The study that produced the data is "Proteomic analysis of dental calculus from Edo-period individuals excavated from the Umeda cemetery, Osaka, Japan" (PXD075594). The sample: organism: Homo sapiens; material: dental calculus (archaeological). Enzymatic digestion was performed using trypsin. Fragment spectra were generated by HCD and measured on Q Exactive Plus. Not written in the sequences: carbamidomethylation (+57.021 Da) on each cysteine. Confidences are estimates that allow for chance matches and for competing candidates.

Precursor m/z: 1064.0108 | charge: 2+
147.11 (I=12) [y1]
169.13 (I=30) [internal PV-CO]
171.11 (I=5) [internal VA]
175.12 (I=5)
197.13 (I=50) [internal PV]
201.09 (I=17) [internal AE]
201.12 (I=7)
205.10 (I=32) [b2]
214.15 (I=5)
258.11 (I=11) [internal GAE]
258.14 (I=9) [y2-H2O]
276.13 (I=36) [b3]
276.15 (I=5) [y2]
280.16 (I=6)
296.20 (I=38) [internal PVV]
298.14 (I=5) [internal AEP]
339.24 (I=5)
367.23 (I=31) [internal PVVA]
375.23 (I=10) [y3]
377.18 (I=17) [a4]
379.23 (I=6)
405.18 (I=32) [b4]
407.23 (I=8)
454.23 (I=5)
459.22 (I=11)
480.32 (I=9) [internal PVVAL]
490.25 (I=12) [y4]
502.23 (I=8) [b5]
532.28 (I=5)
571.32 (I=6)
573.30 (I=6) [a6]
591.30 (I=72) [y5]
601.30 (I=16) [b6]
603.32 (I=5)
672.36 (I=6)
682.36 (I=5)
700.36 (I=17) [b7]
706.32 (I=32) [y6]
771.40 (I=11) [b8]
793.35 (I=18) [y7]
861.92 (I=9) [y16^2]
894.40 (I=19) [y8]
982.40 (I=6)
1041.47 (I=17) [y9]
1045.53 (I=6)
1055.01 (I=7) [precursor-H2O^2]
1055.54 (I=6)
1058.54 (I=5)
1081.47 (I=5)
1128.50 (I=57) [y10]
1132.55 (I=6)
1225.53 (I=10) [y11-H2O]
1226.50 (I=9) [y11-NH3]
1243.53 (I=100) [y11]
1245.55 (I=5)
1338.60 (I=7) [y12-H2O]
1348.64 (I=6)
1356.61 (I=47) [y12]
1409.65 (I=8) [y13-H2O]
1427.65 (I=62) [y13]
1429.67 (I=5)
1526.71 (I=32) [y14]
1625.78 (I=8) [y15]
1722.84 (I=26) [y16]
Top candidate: FGAEPVVALN(deam)SFTSDTDVEK 0.99
Chemical formula: C94H143N21O35
Monoisotopic mass: 2126.0055 Da
Precursor mass error: +0.7 ppm
Backbone bonds with an ion: 18 of 19
Residues the ladder does not order: F1-G2